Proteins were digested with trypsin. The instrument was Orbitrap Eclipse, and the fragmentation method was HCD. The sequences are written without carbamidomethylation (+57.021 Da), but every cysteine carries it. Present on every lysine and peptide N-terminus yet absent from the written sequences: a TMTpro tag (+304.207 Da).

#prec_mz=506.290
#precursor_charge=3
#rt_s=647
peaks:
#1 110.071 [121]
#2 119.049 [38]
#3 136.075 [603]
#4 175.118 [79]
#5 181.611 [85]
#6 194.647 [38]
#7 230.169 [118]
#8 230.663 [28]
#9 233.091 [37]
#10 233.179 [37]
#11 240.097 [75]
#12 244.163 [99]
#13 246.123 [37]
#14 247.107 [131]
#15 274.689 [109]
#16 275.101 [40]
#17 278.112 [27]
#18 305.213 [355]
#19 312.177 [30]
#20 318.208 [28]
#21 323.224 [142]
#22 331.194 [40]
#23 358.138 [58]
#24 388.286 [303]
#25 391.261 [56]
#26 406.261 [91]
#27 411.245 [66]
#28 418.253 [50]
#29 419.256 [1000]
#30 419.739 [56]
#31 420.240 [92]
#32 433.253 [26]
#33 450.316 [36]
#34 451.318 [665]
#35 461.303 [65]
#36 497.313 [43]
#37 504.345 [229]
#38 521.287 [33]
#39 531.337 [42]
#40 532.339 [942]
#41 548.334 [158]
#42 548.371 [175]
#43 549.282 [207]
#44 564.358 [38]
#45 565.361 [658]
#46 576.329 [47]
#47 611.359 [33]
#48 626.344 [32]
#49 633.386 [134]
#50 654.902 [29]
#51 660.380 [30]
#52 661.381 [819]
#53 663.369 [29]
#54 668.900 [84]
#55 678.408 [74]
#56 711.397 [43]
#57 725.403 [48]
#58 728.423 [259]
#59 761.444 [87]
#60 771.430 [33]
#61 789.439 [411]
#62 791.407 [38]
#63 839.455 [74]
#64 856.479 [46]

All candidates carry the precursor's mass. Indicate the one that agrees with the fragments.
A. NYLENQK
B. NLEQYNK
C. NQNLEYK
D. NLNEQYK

B (NLEQYNK).

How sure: high, 99%
Assignments:
- imm. Y, 136.075
- internal YN, 278.112
- intact tag, 305.213
- a1, 391.261
- b1, 419.256
- y1, 451.318
- a2, 504.345
- b2, 532.339
- y2-NH3, 548.334
- y2, 565.361
- a3, 633.386
- b3, 661.381
- y3-NH3, 711.397
- y3, 728.423
- a4, 761.444
- b4-H2O, 771.430
- b4, 789.439
- y4-NH3, 839.455
- y4, 856.479
Probable co-eluting peptide: DEIENSIVHR [z=3] - y1 175.118, y2 312.177, y3 411.245, b2 549.282, y5 611.359, y6 725.403, b4 791.407